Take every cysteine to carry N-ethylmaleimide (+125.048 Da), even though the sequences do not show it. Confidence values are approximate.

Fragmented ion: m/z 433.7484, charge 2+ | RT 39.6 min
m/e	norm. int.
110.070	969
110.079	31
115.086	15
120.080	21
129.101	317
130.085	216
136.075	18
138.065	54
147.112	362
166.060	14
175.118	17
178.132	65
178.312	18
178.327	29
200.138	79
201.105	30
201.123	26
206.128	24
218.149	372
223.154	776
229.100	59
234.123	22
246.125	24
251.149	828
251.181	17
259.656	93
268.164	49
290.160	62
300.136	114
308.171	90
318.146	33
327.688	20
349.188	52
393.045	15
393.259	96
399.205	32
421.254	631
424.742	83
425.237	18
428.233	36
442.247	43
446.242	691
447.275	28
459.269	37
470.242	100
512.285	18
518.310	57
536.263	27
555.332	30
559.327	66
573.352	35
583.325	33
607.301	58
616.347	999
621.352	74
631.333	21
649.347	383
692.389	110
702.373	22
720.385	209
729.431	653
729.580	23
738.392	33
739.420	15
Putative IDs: {"HLGLPMAK": "99%"}
Modified residues: none | Intensity explained: 90% | Bond coverage: 7 of 7
Ion assignments:
- y1, 147.11
- y2, 218.15
- y3, 349.19
- y4, 446.24
- y5, 559.33
- y6, 616.35
- y7, 729.43
- b2, 251.15
- b3, 308.17
- b4, 421.25
- b5, 518.31
- b5++, 259.66
- b6, 649.35
- b7, 720.39
- y1-H2O, 129.10
- y1-NH3, 130.09
- y2-H2O, 200.14
- y2-NH3, 201.12
- y4-H2O, 428.23
- b3-H2O, 290.16
- b6-H2O, 631.33
- b7-H2O, 702.37
- a2, 223.15
- a4, 393.26
- a6, 621.35
- a7, 692.39
- precursor-H2O++, 424.74
- precursor-NH3++, 425.24
- internal PM-CO, 201.11
- internal PM, 229.10
- internal GLP, 268.16
- internal PMA, 300.14
- internal GLPM, 399.21
- immonium H, 110.07

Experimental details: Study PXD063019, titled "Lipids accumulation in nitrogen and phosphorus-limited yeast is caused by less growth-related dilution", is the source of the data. The study covers Yarrowia lipolytica and Rhodotorula toruloides. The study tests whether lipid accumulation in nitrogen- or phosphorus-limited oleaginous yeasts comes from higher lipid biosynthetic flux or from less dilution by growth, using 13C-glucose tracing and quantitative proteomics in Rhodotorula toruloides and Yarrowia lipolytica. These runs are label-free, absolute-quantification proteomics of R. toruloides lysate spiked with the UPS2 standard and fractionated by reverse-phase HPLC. Sample details: strain: IFO0880; material: cells; method: label-free data-dependent acquisition, Orbitrap Fusion Lumos. Proteolytic enzyme: trypsin. Fragmentation was carried out by HCD.